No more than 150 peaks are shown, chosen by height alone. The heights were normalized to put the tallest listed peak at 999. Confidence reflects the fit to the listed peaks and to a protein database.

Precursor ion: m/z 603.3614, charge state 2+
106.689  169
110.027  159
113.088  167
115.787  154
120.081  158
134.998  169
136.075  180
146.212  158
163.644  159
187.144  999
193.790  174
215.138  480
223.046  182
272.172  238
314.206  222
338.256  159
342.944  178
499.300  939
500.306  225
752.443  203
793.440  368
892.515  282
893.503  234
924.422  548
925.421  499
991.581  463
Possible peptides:
#1 TIVVAVETFVK (fairly high)
Modifications: none
Formula: C57H96N12O16
Theoretical neutral mass: 1204.7067 Da
Species: Eubacterium maltosivorans
Residues the ladder does not order: T1-I2, A5-K11
Matched peaks: imm F (120.081); a2 (187.144); b2 (215.138); b3 (314.206); y7 (793.440); y8 (892.515); y9 (991.581)

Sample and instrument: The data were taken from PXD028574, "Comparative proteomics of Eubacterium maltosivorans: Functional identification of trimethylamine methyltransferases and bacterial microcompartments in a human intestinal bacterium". Biological source: Eubacterium maltosivorans. Cell pellets were sonicated, reduced (DTT), denatured (urea), alkylated (acrylamide), cleaned up by PAC on speedbeads, trypsin-digested overnight; peptides analysed by nanoLC-MS/MS on an Orbitrap Exploris 480. Conditions of this sample: material: cells; medium: basal medium with 2.5 g/L peptone and 2.5 g/L yeast extract; time: late exponential phase. Peptides were generated by digestion with trypsin. Fragmentation: HCD; instrument: Orbitrap Exploris 480.